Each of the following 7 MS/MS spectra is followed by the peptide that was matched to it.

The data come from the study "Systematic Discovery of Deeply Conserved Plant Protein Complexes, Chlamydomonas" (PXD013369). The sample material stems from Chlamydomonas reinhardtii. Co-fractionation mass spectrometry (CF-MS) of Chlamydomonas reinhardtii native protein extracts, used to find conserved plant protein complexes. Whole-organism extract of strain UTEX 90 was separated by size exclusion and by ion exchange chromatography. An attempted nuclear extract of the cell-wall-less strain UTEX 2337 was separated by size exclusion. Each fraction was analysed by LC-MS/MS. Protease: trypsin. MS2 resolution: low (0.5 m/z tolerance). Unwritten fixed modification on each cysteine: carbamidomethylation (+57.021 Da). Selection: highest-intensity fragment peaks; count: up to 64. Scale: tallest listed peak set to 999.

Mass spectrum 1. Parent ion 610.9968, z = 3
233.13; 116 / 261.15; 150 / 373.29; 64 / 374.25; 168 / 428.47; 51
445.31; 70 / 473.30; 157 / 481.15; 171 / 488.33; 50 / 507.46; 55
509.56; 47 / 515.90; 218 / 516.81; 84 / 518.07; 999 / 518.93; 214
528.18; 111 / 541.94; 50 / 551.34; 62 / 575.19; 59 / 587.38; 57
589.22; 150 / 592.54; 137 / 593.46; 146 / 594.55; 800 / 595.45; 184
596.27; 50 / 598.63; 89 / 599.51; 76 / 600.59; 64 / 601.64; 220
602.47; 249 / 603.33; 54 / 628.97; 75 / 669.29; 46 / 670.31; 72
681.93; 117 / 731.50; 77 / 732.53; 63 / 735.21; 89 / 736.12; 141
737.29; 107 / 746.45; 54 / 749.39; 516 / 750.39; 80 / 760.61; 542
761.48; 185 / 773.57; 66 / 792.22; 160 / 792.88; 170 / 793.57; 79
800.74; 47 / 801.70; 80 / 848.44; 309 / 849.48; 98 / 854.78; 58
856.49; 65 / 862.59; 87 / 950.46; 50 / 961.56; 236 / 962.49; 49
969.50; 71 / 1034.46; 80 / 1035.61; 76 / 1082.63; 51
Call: AERDQAQGIIKEIMTK, 90%
Calculated monoisotopic mass: 1829.9669 Da; Protein match: Proton pump-interactor 1 (CHLRE_03g194350v5, A0A2K3DYI3); Location: 242-257
Annotated peaks:
233.13; 116 (?) / 261.15; 150 (?) / 373.29; 64 (?) / 374.25; 168 (?) / 428.47; 51 (?)
445.31; 70 (?) / 473.30; 157 (?) / 481.15; 171 (?) / 488.33; 50 (y8^2) / 507.46; 55 (?)
509.56; 47 (?) / 515.90; 218 (?) / 516.81; 84 (?) / 518.07; 999 (?) / 518.93; 214 (?)
528.18; 111 (?) / 541.94; 50 (b10^2) / 551.34; 62 (?) / 575.19; 59 (?) / 587.38; 57 (?)
589.22; 150 (?) / 592.54; 137 (?) / 593.46; 146 (?) / 594.55; 800 (?) / 595.45; 184 (?)
596.27; 50 (?) / 598.63; 89 (?) / 599.51; 76 (?) / 600.59; 64 (?) / 601.64; 220 (?)
602.47; 249 (?) / 603.33; 54 (?) / 628.97; 75 (?) / 669.29; 46 (?) / 670.31; 72 (b12^2)
681.93; 117 (?) / 731.50; 77 (y6-H2O) / 732.53; 63 (?) / 735.21; 89 (?) / 736.12; 141 (?)
737.29; 107 (?) / 746.45; 54 (?) / 749.39; 516 (y6) / 750.39; 80 (y6 13C) / 760.61; 542 (?)
761.48; 185 (?) / 773.57; 66 (?) / 792.22; 160 (?) / 792.88; 170 (b14^2) / 793.57; 79 (?)
800.74; 47 (?) / 801.70; 80 (?) / 848.44; 309 (?) / 849.48; 98 (?) / 854.78; 58 (?)
856.49; 65 (b8) / 862.59; 87 (y7) / 950.46; 50 (?) / 961.56; 236 (?) / 962.49; 49 (?)
969.50; 71 (b9) / 1034.46; 80 (?) / 1035.61; 76 (?) / 1082.63; 51 (b10)

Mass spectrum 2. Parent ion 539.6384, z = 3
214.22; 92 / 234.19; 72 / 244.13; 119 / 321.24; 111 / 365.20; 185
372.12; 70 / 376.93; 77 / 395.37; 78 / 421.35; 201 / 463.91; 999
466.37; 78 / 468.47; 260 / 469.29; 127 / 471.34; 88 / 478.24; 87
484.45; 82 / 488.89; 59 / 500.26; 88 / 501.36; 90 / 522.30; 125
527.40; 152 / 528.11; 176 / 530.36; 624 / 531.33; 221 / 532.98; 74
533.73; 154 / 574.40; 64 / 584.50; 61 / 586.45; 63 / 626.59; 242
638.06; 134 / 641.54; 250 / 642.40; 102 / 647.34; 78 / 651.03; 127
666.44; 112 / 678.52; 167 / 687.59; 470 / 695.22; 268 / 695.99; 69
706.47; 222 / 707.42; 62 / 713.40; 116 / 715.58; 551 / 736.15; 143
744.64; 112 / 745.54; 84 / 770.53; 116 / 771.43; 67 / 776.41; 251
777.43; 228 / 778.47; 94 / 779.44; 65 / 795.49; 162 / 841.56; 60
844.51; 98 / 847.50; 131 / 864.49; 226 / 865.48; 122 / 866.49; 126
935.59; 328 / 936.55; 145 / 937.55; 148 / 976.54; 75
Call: IRTEFEAEGIKVPK, 99%
Calculated monoisotopic mass: 1615.8934 Da; Protein match: Uncharacterized protein (CHLRE_16g679900v5, A0A2K3CV53); Location: 135-148
Annotated peaks:
214.22; 92 (?) / 234.19; 72 (?) / 244.13; 119 (y2) / 321.24; 111 (y6^2) / 365.20; 185 (?)
372.12; 70 (?) / 376.93; 77 (y7-H2O^2) / 395.37; 78 (?) / 421.35; 201 (y8^2) / 463.91; 999 (?)
466.37; 78 (?) / 468.47; 260 (?) / 469.29; 127 (?) / 471.34; 88 (y4) / 478.24; 87 (?)
484.45; 82 (?) / 488.89; 59 (b8^2) / 500.26; 88 (b4) / 501.36; 90 (?) / 522.30; 125 (?)
527.40; 152 (?) / 528.11; 176 (?) / 530.36; 624 (?) / 531.33; 221 (?) / 532.98; 74 (?)
533.73; 154 (prec-H2O^3) / 574.40; 64 (?) / 584.50; 61 (y5) / 586.45; 63 (?) / 626.59; 242 (?)
638.06; 134 (b11^2) / 641.54; 250 (y6) / 642.40; 102 (y6 13C) / 647.34; 78 (b5) / 651.03; 127 (?)
666.44; 112 (?) / 678.52; 167 (b12-H2O^2) / 687.59; 470 (b12^2) / 695.22; 268 (?) / 695.99; 69 (?)
706.47; 222 (?) / 707.42; 62 (?) / 713.40; 116 (?) / 715.58; 551 (?) / 736.15; 143 (b13^2)
744.64; 112 (?) / 745.54; 84 (?) / 770.53; 116 (y7) / 771.43; 67 (y7 13C) / 776.41; 251 (b6)
777.43; 228 (?) / 778.47; 94 (?) / 779.44; 65 (?) / 795.49; 162 (?) / 841.56; 60 (y8)
844.51; 98 (?) / 847.50; 131 (b7) / 864.49; 226 (?) / 865.48; 122 (?) / 866.49; 126 (?)
935.59; 328 (?) / 936.55; 145 (?) / 937.55; 148 (?) / 976.54; 75 (b8)

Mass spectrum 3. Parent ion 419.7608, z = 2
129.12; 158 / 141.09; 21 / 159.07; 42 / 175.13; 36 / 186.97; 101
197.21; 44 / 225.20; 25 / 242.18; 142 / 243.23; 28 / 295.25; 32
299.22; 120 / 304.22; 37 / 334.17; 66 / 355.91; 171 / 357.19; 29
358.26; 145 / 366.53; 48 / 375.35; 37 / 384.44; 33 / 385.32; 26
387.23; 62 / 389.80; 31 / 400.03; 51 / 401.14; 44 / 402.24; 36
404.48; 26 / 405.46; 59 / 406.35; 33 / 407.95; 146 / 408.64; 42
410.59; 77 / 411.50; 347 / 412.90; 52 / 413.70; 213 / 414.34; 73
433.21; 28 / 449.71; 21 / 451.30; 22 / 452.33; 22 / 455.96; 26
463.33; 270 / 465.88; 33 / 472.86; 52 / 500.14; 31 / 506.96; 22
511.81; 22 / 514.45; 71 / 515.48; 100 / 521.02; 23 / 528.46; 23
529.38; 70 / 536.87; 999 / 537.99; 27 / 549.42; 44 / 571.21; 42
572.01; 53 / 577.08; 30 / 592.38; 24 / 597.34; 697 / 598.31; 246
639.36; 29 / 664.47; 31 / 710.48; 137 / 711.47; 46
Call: KLPLPDR, 99%
Calculated monoisotopic mass: 837.5072 Da; Protein match: TOG domain-containing protein (CHLRE_03g149800v5, A0A2K3DVM6); Location: 15-21
Annotated peaks:
129.12; 158 (?) / 141.09; 21 (?) / 159.07; 42 (?) / 175.13; 36 (y1) / 186.97; 101 (?)
197.21; 44 (?) / 225.20; 25 (b2-NH3) / 242.18; 142 (b2) / 243.23; 28 (?) / 295.25; 32 (?)
299.22; 120 (y5^2) / 304.22; 37 (?) / 334.17; 66 (?) / 355.91; 171 (y6^2) / 357.19; 29 (?)
358.26; 145 (?) / 366.53; 48 (?) / 375.35; 37 (?) / 384.44; 33 (?) / 385.32; 26 (?)
387.23; 62 (y3) / 389.80; 31 (?) / 400.03; 51 (?) / 401.14; 44 (?) / 402.24; 36 (?)
404.48; 26 (?) / 405.46; 59 (?) / 406.35; 33 (?) / 407.95; 146 (?) / 408.64; 42 (?)
410.59; 77 (?) / 411.50; 347 (?) / 412.90; 52 (?) / 413.70; 213 (?) / 414.34; 73 (?)
433.21; 28 (?) / 449.71; 21 (?) / 451.30; 22 (?) / 452.33; 22 (?) / 455.96; 26 (?)
463.33; 270 (?) / 465.88; 33 (?) / 472.86; 52 (?) / 500.14; 31 (?) / 506.96; 22 (?)
511.81; 22 (?) / 514.45; 71 (?) / 515.48; 100 (?) / 521.02; 23 (?) / 528.46; 23 (?)
529.38; 70 (?) / 536.87; 999 (?) / 537.99; 27 (?) / 549.42; 44 (b5) / 571.21; 42 (?)
572.01; 53 (?) / 577.08; 30 (?) / 592.38; 24 (?) / 597.34; 697 (y5) / 598.31; 246 (y5 13C)
639.36; 29 (?) / 664.47; 31 (b6) / 710.48; 137 (y6) / 711.47; 46 (y6 13C)

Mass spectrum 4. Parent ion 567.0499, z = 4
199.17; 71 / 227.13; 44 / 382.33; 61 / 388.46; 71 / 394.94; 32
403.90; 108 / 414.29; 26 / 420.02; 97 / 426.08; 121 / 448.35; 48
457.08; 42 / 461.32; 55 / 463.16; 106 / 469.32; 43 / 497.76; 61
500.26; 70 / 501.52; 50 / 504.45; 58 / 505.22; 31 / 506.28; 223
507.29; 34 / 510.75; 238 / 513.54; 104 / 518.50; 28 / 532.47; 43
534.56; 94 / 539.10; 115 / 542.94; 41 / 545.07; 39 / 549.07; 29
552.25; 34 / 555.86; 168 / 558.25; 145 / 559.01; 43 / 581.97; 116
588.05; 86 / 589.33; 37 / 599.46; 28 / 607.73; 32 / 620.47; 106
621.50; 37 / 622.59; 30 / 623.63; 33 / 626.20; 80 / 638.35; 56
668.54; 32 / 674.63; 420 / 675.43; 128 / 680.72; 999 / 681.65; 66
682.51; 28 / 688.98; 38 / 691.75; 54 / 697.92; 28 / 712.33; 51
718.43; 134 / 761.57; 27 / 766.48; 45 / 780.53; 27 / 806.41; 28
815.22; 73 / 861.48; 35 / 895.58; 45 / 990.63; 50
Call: LLYDKLDELHGIFAHTSHR, 99%
Calculated monoisotopic mass: 2264.1702 Da; Protein match: adenylate kinase (CHLRE_07g325723v5, A8JH21); Location: 229-247
Annotated peaks:
199.17; 71 (a2) / 227.13; 44 (b2) / 382.33; 61 (?) / 388.46; 71 (?) / 394.94; 32 (?)
403.90; 108 (?) / 414.29; 26 (?) / 420.02; 97 (?) / 426.08; 121 (y11^3) / 448.35; 48 (?)
457.08; 42 (?) / 461.32; 55 (?) / 463.16; 106 (?) / 469.32; 43 (?) / 497.76; 61 (?)
500.26; 70 (y4) / 501.52; 50 (?) / 504.45; 58 (?) / 505.22; 31 (?) / 506.28; 223 (?)
507.29; 34 (?) / 510.75; 238 (?) / 513.54; 104 (y9^2) / 518.50; 28 (?) / 532.47; 43 (?)
534.56; 94 (?) / 539.10; 115 (?) / 542.94; 41 (?) / 545.07; 39 (?) / 549.07; 29 (?)
552.25; 34 (?) / 555.86; 168 (?) / 558.25; 145 (?) / 559.01; 43 (?) / 581.97; 116 (y10^2)
588.05; 86 (y15^3) / 589.33; 37 (?) / 599.46; 28 (?) / 607.73; 32 (?) / 620.47; 106 (?)
621.50; 37 (?) / 622.59; 30 (?) / 623.63; 33 (?) / 626.20; 80 (y16^3) / 638.35; 56 (y11^2)
668.54; 32 (?) / 674.63; 420 (y17-H2O^3) / 675.43; 128 (?) / 680.72; 999 (y17^3) / 681.65; 66 (?)
682.51; 28 (?) / 688.98; 38 (?) / 691.75; 54 (?) / 697.92; 28 (?) / 712.33; 51 (?)
718.43; 134 (a6 or y18^3) / 761.57; 27 (?) / 766.48; 45 (?) / 780.53; 27 (?) / 806.41; 28 (?)
815.22; 73 (?) / 861.48; 35 (b7) / 895.58; 45 (?) / 990.63; 50 (b8)

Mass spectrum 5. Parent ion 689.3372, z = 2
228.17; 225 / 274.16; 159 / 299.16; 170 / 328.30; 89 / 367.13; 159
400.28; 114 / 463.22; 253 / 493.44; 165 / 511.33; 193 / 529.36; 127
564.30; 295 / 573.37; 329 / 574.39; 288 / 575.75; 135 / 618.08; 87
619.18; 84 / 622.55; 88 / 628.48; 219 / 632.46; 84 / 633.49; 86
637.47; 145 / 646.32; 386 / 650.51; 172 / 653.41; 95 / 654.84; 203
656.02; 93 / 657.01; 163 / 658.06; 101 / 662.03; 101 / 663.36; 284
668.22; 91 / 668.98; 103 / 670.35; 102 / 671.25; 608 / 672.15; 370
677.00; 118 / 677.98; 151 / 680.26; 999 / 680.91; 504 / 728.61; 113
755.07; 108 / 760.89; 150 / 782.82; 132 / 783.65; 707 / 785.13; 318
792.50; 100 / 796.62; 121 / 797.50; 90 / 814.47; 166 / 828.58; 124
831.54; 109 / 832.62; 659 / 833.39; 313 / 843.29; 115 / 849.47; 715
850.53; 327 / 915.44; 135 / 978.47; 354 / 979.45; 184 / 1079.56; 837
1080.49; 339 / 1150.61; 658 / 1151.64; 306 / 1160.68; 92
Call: NLATEGEVTNMAK, 99%
Calculated monoisotopic mass: 1376.6606 Da; Protein match: Uncharacterized protein (CHLRE_14g618150v5, A0A2K3CXT7); Location: 78-90
Annotated peaks:
228.17; 225 (b2) / 274.16; 159 (?) / 299.16; 170 (b3) / 328.30; 89 (?) / 367.13; 159 (?)
400.28; 114 (b4) / 463.22; 253 (y4) / 493.44; 165 (?) / 511.33; 193 (b5-H2O) / 529.36; 127 (b5)
564.30; 295 (y5) / 573.37; 329 (?) / 574.39; 288 (?) / 575.75; 135 (y11^2) / 618.08; 87 (?)
619.18; 84 (?) / 622.55; 88 (?) / 628.48; 219 (?) / 632.46; 84 (y12^2) / 633.49; 86 (?)
637.47; 145 (?) / 646.32; 386 (?) / 650.51; 172 (?) / 653.41; 95 (?) / 654.84; 203 (?)
656.02; 93 (?) / 657.01; 163 (?) / 658.06; 101 (?) / 662.03; 101 (?) / 663.36; 284 (y6)
668.22; 91 (?) / 668.98; 103 (?) / 670.35; 102 (?) / 671.25; 608 (?) / 672.15; 370 (?)
677.00; 118 (?) / 677.98; 151 (?) / 680.26; 999 (prec-H2O^2) / 680.91; 504 (?) / 728.61; 113 (?)
755.07; 108 (?) / 760.89; 150 (?) / 782.82; 132 (?) / 783.65; 707 (?) / 785.13; 318 (?)
792.50; 100 (y7) / 796.62; 121 (?) / 797.50; 90 (?) / 814.47; 166 (b8) / 828.58; 124 (?)
831.54; 109 (?) / 832.62; 659 (?) / 833.39; 313 (?) / 843.29; 115 (?) / 849.47; 715 (y8)
850.53; 327 (y8 13C) / 915.44; 135 (b9) / 978.47; 354 (y9) / 979.45; 184 (y9 13C) / 1079.56; 837 (y10)
1080.49; 339 (y10 13C) / 1150.61; 658 (y11) / 1151.64; 306 (y11 13C) / 1160.68; 92 (b11)

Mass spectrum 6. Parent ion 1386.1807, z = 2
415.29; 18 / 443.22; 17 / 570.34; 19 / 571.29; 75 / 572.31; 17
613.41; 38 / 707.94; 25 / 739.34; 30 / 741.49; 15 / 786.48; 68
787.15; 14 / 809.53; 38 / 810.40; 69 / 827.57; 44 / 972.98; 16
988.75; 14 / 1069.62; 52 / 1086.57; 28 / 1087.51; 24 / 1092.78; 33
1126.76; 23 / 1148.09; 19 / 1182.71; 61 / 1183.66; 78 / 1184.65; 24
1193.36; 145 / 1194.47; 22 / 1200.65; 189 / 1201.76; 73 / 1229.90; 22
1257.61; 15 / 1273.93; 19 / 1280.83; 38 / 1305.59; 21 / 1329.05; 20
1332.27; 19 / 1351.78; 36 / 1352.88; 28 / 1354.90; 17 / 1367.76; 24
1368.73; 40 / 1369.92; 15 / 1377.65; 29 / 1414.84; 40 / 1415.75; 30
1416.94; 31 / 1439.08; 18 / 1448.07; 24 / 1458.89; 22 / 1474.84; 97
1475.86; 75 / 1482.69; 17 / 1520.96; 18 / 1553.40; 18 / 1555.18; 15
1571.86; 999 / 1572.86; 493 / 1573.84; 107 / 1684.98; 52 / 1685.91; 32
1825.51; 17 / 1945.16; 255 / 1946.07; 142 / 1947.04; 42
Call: QPAYQPAAPYLPPPPGGPGSYGAGYAAR, 90%
Calculated monoisotopic mass: 2770.3503 Da; Protein match: Uncharacterized protein (CHLRE_07g313450v5, A0A2K3DII2); Location: 88-115
Annotated peaks:
415.29; 18 (?) / 443.22; 17 (?) / 570.34; 19 (b5-H2O) / 571.29; 75 (b5-NH3) / 572.31; 17 (b5-NH3 13C)
613.41; 38 (?) / 707.94; 25 (?) / 739.34; 30 (b7-NH3) / 741.49; 15 (?) / 786.48; 68 (y17^2)
787.15; 14 (?) / 809.53; 38 (b8-H2O) / 810.40; 69 (?) / 827.57; 44 (b8) / 972.98; 16 (?)
988.75; 14 (?) / 1069.62; 52 (?) / 1086.57; 28 (?) / 1087.51; 24 (?) / 1092.78; 33 (y23^2)
1126.76; 23 (y12) / 1148.09; 19 (?) / 1182.71; 61 (b11-H2O) / 1183.66; 78 (?) / 1184.65; 24 (?)
1193.36; 145 (?) / 1194.47; 22 (?) / 1200.65; 189 (b11) / 1201.76; 73 (b11 13C) / 1229.90; 22 (?)
1257.61; 15 (?) / 1273.93; 19 (?) / 1280.83; 38 (?) / 1305.59; 21 (?) / 1329.05; 20 (?)
1332.27; 19 (?) / 1351.78; 36 (?) / 1352.88; 28 (?) / 1354.90; 17 (?) / 1367.76; 24 (?)
1368.73; 40 (?) / 1369.92; 15 (?) / 1377.65; 29 (?) / 1414.84; 40 (?) / 1415.75; 30 (?)
1416.94; 31 (?) / 1439.08; 18 (?) / 1448.07; 24 (?) / 1458.89; 22 (?) / 1474.84; 97 (y16)
1475.86; 75 (y16 13C) / 1482.69; 17 (?) / 1520.96; 18 (?) / 1553.40; 18 (?) / 1555.18; 15 (?)
1571.86; 999 (y17) / 1572.86; 493 (y17 13C) / 1573.84; 107 (?) / 1684.98; 52 (?) / 1685.91; 32 (?)
1825.51; 17 (?) / 1945.16; 255 (y20) / 1946.07; 142 (y20 13C) / 1947.04; 42 (?)

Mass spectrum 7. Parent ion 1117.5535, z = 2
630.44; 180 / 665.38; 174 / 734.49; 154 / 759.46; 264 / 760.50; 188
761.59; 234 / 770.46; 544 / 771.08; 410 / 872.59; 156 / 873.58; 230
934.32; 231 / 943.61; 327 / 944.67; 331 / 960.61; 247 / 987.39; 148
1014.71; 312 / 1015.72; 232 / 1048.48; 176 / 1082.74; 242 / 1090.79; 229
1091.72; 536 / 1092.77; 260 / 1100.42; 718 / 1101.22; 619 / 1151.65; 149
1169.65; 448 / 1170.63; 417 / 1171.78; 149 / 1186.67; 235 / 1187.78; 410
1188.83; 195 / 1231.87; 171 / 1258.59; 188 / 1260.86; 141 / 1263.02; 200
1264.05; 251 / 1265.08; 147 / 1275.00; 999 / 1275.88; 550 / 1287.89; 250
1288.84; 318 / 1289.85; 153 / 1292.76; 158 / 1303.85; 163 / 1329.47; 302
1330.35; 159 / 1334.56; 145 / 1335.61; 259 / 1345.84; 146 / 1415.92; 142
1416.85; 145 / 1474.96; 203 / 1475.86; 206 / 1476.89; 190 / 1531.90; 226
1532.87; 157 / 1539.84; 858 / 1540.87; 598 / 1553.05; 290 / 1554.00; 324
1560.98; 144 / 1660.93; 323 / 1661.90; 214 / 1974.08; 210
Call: FAENIEDQTATAAIEWTVPK, 90%
Calculated monoisotopic mass: 2233.0903 Da; Protein match: Eukaryotic translation initiation factor 3 subunit I (CHLRE_03g194400v5, A8IWL4); Location: 127-146
Annotated peaks:
630.44; 180 (y5) / 665.38; 174 (?) / 734.49; 154 (?) / 759.46; 264 (y6) / 760.50; 188 (?)
761.59; 234 (?) / 770.46; 544 (?) / 771.08; 410 (?) / 872.59; 156 (y7) / 873.58; 230 (?)
934.32; 231 (?) / 943.61; 327 (y8) / 944.67; 331 (?) / 960.61; 247 (?) / 987.39; 148 (?)
1014.71; 312 (y9) / 1015.72; 232 (y9 13C) / 1048.48; 176 (b9) / 1082.74; 242 (?) / 1090.79; 229 (?)
1091.72; 536 (?) / 1092.77; 260 (?) / 1100.42; 718 (?) / 1101.22; 619 (?) / 1151.65; 149 (?)
1169.65; 448 (?) / 1170.63; 417 (?) / 1171.78; 149 (?) / 1186.67; 235 (y11) / 1187.78; 410 (?)
1188.83; 195 (?) / 1231.87; 171 (?) / 1258.59; 188 (?) / 1260.86; 141 (?) / 1263.02; 200 (?)
1264.05; 251 (?) / 1265.08; 147 (?) / 1275.00; 999 (?) / 1275.88; 550 (?) / 1287.89; 250 (y12)
1288.84; 318 (?) / 1289.85; 153 (?) / 1292.76; 158 (?) / 1303.85; 163 (?) / 1329.47; 302 (?)
1330.35; 159 (?) / 1334.56; 145 (?) / 1335.61; 259 (?) / 1345.84; 146 (?) / 1415.92; 142 (y13)
1416.85; 145 (y13 13C) / 1474.96; 203 (?) / 1475.86; 206 (b14) / 1476.89; 190 (b14 13C) / 1531.90; 226 (?)
1532.87; 157 (?) / 1539.84; 858 (?) / 1540.87; 598 (?) / 1553.05; 290 (?) / 1554.00; 324 (?)
1560.98; 144 (?) / 1660.93; 323 (?) / 1661.90; 214 (?) / 1974.08; 210 (b18-NH3)